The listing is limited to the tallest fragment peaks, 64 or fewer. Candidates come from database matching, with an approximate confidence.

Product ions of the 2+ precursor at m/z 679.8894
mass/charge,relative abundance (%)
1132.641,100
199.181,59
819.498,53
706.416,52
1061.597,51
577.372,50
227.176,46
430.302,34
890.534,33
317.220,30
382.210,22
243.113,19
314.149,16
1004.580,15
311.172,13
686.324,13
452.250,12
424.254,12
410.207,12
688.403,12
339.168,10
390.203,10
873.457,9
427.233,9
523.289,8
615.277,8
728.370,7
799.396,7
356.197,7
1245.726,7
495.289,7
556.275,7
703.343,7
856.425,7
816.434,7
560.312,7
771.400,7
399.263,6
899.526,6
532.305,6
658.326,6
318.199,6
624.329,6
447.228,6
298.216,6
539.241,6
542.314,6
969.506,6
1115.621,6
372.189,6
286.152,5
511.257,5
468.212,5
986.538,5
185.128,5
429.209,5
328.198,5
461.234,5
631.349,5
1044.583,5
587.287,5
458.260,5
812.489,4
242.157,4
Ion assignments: [(317.220, "y3 +GLK"), (430.302, "y4 +L"), (577.372, "y5 +F"), (706.416, "y6 +E"), (819.498, "y7 +L"), (890.534, "y8 +A"), (1004.580, "y9 +N"), (1061.597, "y10 +G"), (1132.641, "y11 +A"), (1245.726, "y12 +L"), (227.176, "b2 +LL"), (298.216, "b3 +A"), (688.403, "y6-H2O"), (1044.583, "y10-NH3"), (1115.621, "y11-NH3"), (452.250, "b5-NH3"), (523.289, "b6-NH3"), (199.181, "a2"), (185.128, "internal LA"), (314.149, "internal AGNA"), (356.197, "internal LAGN"), (390.203, "internal LEF"), (447.228, "internal EFLG")]
Call: LLAGNALEFLGLK (confidence 99%)
Molecular formula: C64H107N15O17
Share of listed intensity explained: 67%
Cleavages seen: 10 of 12
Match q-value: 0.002
Protein match: 2-amino-3-carboxymuconate-6-semialdehyde decarboxylase (ACMSD, A0A671VSR5)
Location: 319-331
Species: Sparus aurata
Precursor neutral mass: 1357.764 Da
Order not shown by the fragments: G11-K13

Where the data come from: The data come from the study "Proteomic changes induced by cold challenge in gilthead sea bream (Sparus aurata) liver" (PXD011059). The origin of the sample is Sparus aurata. Sample details: material: liver (pool of three fish); time: t1 (end of 4-week cooling to 11 °C); medium: experimental feed formulation; setting: recirculating aquaculture system tanks; extract: urea/thiourea/CHAPS protein extract, filter-aided tryptic digest. The proteins had been digested by trypsin. Run on Q-Tof Ultima.